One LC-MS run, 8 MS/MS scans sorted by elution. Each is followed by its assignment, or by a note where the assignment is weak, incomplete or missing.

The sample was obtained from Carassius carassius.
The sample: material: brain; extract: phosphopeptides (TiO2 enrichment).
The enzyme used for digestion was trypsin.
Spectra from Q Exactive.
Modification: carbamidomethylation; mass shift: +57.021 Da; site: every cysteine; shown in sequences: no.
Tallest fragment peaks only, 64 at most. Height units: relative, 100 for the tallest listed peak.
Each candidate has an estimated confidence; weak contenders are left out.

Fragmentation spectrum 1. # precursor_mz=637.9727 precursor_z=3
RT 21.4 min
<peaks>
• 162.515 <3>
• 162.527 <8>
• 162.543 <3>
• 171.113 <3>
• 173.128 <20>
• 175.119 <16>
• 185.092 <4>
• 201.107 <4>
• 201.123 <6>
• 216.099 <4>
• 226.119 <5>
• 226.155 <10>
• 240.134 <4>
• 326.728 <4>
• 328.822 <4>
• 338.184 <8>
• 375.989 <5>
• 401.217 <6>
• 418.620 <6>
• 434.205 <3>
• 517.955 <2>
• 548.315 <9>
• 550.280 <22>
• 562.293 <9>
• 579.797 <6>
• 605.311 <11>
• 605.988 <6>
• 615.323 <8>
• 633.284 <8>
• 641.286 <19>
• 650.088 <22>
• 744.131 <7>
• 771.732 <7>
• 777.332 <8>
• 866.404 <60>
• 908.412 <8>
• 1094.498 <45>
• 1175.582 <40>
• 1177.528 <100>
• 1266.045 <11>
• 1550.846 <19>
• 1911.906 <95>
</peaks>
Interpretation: KPTS(+79.97)PVKPMPQSSEYR
Match probability: 0.70
Alternative assignments: KPT(+79.97)SPVKPMPQSSEYR (confidence 0.20)
Precursor neutral mass: 1910.896 Da
Assignments (best match):
175.119 → y1
226.155 → b2
338.184 → y2
605.311 → p-H3PO4(3+)
641.286 → y5
866.404 → y7
1094.498 → y9
1911.906 → p

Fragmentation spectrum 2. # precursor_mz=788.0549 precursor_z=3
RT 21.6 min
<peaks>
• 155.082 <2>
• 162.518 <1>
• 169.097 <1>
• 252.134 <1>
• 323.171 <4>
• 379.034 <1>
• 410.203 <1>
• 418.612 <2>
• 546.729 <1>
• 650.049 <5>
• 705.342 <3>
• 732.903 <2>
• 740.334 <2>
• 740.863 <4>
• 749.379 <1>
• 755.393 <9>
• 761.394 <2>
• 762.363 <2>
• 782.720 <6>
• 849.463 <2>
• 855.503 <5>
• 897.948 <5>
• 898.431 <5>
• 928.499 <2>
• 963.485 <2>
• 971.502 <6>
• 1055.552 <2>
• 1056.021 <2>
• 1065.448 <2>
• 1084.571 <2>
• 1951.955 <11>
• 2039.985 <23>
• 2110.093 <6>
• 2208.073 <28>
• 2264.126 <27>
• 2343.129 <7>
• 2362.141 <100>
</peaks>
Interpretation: PGPASSATNVGASSRS(+79.97)PSKTVAPR
Match probability: 0.70
Alternative assignments: PGPASSATNVGASS(+79.97)RSPSKTVAPR (confidence 0.10); PGPASSATNVGAS(+79.97)SRSPSKTVAPR (confidence 0.10)
Source protein: Protein transport protein Sec61 subunit beta (LOC113116634, A0A6P6R4H3); Precursor neutral mass: 2361.143 Da
Assignments (best match):
155.082 → b2
252.134 → b3
323.171 → b4
410.203 → b5
705.342 → b16-H3PO4(2+)
740.863 → y14(2+)
755.393 → p-H3PO4(3+)
855.503 → y8
897.948 → y17(2+)
971.502 → y20-H3PO4(2+)
1055.552 → y22-H3PO4(2+)
1056.021 → y21(2+)
2039.985 → y20
2110.093 → y22-H3PO4
2208.073 → y22
2362.141 → p

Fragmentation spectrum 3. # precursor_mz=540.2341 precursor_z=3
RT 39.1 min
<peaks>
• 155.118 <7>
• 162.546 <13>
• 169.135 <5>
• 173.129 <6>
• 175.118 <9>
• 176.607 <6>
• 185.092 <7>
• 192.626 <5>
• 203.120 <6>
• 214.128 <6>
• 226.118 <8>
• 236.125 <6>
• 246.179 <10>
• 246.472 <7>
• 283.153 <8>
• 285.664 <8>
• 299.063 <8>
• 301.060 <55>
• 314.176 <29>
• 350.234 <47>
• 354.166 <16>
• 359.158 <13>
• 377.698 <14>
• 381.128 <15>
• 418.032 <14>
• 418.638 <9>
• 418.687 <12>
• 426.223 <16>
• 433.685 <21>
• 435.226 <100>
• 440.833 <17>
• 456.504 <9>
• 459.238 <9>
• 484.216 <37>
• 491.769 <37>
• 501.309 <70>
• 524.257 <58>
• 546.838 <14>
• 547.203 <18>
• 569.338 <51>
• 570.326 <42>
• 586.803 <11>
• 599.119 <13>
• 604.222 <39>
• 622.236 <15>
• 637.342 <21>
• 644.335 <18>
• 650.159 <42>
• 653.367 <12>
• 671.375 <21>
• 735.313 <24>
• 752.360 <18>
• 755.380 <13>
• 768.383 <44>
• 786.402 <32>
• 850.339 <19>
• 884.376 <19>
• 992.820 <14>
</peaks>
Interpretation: GRS(+79.97)PSGLDTS(+79.97)PSAVK
Match probability: 0.95
Precursor error: +0.2 ppm; Source protein: Serine/arginine repetitive matrix protein 1 (LOC113095737, A0A6P6P7A1); Precursor neutral mass: 1617.680 Da; Order not fixed by the main ion series: G1-R2, P4-G6, T9-S10, P11-A13, V14-K15
Assignments:
214.128 → b2
246.179 → y2
283.153 → b3-H3PO4
285.664 → y6-H3PO4(2+)
359.158 → b7-H2O(2+)
381.128 → b3
433.685 → y8-H2O(2+)
501.309 → y5
524.257 → b6-H3PO4
547.203 → b5-H2O
570.326 → y6-H3PO4
604.222 → b6-H2O
622.236 → b6
637.342 → b7-H3PO4
671.375 → y7-H3PO4
735.313 → b7
752.360 → b8-H3PO4
786.402 → y8-H3PO4
850.339 → b8
884.376 → y8

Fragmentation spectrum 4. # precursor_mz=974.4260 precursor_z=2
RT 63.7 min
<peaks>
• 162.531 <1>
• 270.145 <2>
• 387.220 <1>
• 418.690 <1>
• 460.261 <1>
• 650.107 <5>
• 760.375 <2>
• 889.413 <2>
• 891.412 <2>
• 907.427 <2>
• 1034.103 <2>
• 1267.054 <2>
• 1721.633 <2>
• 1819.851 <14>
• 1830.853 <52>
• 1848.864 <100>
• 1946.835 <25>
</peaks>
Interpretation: SSLVS(+79.97)TSSLDMGQDERR
Match probability: 0.25
Alternative assignments: SSLVSTSS(+79.97)LDMGQDERR (confidence 0.25); SSLVSTS(+79.97)SLDMGQDERR (confidence 0.20); SSLVST(+79.97)SSLDMGQDERR (confidence 0.10); something else (confidence 0.20)
Precursor neutral mass: 1946.837 Da
Assignments (best match):
270.145 → b3-H2O
387.220 → b4
460.261 → y3
760.375 → y6
891.412 → y7

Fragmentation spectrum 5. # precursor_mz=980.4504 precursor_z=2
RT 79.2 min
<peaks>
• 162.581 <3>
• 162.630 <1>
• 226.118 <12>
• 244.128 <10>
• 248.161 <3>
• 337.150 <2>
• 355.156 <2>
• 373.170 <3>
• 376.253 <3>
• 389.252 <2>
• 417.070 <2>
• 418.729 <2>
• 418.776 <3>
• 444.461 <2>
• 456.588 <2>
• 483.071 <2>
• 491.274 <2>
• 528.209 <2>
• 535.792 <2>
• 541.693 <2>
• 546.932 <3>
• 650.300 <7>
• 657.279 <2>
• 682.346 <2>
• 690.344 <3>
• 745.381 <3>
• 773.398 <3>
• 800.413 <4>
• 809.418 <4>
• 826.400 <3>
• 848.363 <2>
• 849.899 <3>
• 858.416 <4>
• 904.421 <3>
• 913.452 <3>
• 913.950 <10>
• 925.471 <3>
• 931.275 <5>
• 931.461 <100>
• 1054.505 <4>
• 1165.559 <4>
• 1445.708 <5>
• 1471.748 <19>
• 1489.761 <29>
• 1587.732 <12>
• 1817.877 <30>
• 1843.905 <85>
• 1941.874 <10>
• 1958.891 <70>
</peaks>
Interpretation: (+42.01)-SDKPNLEEVTS(+79.97)FDKTK
Match probability: 0.65
Alternative assignments: (+42.01)-SDKPNLEEVT(+79.97)SFDKTK (confidence 0.35)
Source protein: Thymosin beta (LOC113052908, A0A6P6KLJ3); Precursor neutral mass: 1958.886 Da
Assignments (best match):
248.161 → y2
355.156 → b3-H2O
373.170 → b3
376.253 → y3
491.274 → y4
745.381 → y13-H3PO4(2+)
809.418 → y14-H3PO4(2+)
826.400 → b7
848.363 → b14-NH3(2+)
849.899 → y14-NH3(2+)
858.416 → y14(2+)
931.461 → p-H3PO4(2+)
1054.505 → b9
1165.559 → y10-H3PO4
1489.761 → y13-H3PO4
1587.732 → y13

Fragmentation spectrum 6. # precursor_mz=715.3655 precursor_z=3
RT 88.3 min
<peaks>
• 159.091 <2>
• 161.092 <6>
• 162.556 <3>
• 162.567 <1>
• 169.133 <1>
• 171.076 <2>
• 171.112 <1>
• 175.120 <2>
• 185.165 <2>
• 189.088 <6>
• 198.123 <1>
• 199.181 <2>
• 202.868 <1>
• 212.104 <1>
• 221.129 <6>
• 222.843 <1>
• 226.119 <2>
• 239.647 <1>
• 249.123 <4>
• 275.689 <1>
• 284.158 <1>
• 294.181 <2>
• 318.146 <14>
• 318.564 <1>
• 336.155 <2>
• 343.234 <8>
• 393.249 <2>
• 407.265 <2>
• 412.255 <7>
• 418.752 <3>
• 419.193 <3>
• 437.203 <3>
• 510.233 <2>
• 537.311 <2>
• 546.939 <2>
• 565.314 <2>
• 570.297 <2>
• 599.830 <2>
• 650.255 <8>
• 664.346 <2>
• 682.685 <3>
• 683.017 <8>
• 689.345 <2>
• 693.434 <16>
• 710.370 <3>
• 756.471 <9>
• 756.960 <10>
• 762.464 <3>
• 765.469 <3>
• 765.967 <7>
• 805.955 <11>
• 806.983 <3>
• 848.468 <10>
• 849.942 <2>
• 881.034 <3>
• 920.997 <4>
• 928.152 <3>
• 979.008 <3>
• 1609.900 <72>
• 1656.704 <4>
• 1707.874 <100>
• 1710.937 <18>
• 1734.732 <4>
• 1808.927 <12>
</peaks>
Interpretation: STFTPPVLSAKS(+79.97)PLKS(+79.97)PVK
Match probability: 0.80
Alternative assignments: STFTPPVLS(+79.97)AKSPLKS(+79.97)PVK (confidence 0.05); something else (confidence 0.15)
Source protein: Rap1 GTPase-activating protein 2-like isoform X1 (LOC113058543, A0A6P6LCJ0); Precursor neutral mass: 2143.075 Da
Assignments (best match):
161.092 → a2
171.076 → b2-H2O
189.088 → b2
221.129 → internal-TF-CO
249.123 → internal-TF
294.181 → internal-PPV
318.146 → b3-H2O
336.155 → b3
343.234 → y3
407.265 → internal-PPVL
412.255 → y4-H3PO4
419.193 → b4-H2O
437.203 → b4
510.233 → y4
565.314 → b11(2+)
599.830 → b12-H3PO4(2+)
848.468 → y7
1609.900 → y15-H3PO4
1707.874 → y15
1710.937 → y16-H3PO4
1808.927 → y16

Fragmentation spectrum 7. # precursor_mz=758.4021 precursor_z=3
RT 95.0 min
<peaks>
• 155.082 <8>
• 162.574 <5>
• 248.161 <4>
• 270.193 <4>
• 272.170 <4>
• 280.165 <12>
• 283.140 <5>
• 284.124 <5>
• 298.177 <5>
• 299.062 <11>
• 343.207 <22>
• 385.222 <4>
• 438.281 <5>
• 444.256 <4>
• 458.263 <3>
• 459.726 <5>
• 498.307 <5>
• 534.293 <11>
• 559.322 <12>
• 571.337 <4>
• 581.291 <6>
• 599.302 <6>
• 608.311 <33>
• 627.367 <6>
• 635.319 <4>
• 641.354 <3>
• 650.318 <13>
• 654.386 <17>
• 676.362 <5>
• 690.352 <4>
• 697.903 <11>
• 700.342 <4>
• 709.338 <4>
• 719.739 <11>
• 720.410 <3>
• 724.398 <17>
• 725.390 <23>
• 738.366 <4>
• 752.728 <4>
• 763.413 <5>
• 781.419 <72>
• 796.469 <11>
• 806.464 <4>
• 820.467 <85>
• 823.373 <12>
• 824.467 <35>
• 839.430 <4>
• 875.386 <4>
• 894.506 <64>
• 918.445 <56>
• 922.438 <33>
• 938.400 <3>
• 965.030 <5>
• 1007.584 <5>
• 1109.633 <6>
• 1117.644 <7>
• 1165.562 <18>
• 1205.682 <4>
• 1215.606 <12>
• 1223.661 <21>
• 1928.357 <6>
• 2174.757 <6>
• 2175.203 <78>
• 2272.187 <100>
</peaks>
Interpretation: RLS(+79.97)VSEAVKDTLIGPELHTK
Match probability: 0.75
Alternative assignments: RLSVS(+79.97)EAVKDTLIGPELHTK (confidence 0.25)
Precursor neutral mass: 2272.184 Da
Assignments (best match):
248.161 → y2
270.193 → b2
284.124 → internal-GPE
385.222 → y3
438.281 → b4-H3PO4
458.263 → internal-KDTL
498.307 → y4
534.293 → b10-H3PO4(2+)
690.352 → b12(2+)
697.903 → b13-H3PO4(2+)
724.398 → y6
725.390 → b7-H3PO4
752.728 → p-NH3(3+)
763.413 → y7-H2O
781.419 → y7
823.373 → b7
824.467 → b8-H3PO4
894.506 → y8
922.438 → b8
1007.584 → y9
1165.562 → b10
1223.661 → y11

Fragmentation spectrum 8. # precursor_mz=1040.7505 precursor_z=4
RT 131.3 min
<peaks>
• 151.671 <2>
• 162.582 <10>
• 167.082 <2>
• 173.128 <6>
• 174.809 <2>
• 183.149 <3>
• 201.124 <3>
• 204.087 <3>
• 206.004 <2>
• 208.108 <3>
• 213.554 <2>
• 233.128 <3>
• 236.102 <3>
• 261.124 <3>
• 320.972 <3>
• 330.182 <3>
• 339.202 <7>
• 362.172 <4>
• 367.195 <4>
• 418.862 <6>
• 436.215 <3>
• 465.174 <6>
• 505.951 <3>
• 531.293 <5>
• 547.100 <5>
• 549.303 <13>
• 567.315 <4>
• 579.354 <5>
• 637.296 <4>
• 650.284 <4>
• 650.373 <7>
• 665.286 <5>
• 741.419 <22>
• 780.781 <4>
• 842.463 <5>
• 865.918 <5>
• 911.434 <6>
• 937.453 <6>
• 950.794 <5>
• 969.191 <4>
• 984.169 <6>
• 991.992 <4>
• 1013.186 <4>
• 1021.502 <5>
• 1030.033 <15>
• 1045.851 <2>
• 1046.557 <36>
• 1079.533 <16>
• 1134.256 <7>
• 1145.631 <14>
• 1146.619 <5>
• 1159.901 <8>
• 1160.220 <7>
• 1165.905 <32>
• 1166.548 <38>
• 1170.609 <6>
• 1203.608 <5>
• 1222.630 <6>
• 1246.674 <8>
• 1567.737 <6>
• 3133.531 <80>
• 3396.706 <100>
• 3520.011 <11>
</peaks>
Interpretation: TVSS(+79.97)PIPYTPSPSSSRPIS(+79.97)PGLSYASHTVGFTPPATLSR
Match probability: 0.45
Alternative assignments: TVS(+79.97)SPIPYTPSPSSSRPIS(+79.97)PGLSYASHTVGFTPPATLSR (confidence 0.10); TVS(+79.97)SPIPYTPS(+79.97)PSSSRPISPGLSYASHTVGFTPPATLSR (confidence 0.10); TVS(+79.97)SPIPYT(+79.97)PSPSSSRPISPGLSYASHTVGFTPPATLSR (confidence 0.05); something else (confidence 0.30)
Precursor neutral mass: 4158.973 Da
Assignments (best match):
173.128 → a2
201.124 → b2
362.172 → internal-PYT
367.195 → internal-TPPA
465.174 → internal-SS(+79.97)PI
567.315 → b6-H3PO4
637.296 → a6
665.286 → b6
741.419 → y7
842.463 → y8
911.434 → b17(2+)
984.169 → y28(3+)
1021.502 → y20-NH3(2+)
1030.033 → y20(2+)
1046.557 → y10
1079.533 → b21-H3PO4(2+)
1145.631 → y11
1165.905 → y33(3+)
1203.608 → y34(3+)
1246.674 → y12